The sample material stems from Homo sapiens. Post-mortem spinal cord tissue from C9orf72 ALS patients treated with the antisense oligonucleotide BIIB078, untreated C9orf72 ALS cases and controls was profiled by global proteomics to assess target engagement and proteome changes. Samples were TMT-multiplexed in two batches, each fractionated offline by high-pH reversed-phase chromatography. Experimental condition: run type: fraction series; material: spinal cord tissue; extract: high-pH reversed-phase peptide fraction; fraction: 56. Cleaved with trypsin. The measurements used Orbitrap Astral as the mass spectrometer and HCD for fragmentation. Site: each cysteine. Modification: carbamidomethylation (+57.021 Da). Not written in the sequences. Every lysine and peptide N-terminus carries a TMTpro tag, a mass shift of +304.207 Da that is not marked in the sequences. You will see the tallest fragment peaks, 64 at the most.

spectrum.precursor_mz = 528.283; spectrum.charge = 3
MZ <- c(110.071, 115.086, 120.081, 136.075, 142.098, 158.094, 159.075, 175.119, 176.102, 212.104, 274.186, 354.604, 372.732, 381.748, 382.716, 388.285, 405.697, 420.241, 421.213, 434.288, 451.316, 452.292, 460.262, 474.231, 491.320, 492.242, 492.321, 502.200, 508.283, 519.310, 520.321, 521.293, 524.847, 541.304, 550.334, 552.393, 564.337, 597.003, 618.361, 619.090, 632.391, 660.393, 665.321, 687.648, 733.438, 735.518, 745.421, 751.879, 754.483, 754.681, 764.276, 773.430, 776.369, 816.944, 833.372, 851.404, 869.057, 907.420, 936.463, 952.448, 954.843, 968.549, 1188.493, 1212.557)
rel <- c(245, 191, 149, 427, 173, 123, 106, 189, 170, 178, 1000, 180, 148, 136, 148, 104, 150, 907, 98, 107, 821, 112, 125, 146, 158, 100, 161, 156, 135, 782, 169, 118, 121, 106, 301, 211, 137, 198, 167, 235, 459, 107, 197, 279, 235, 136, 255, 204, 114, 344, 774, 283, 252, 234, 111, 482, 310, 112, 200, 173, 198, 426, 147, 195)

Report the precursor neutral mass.
Neutral mass = 3 × (m/z − 1.00728) = 1581.827 Da.

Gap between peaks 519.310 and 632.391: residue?
The step is 113.081; leucine or isoleucine (L/I) has residue mass 113.084 and matches it.

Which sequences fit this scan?
DVLTGQEFDVR (0.99)

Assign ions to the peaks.
120.081 = imm F; 158.094 = y1-NH3; 175.119 = y1; 274.186 = y2; 420.241 = b1; 519.310 = b2; 632.391 = b3; 665.321 = y5; 733.438 = b4; 833.372 = y7-NH3

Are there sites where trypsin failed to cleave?
Zero.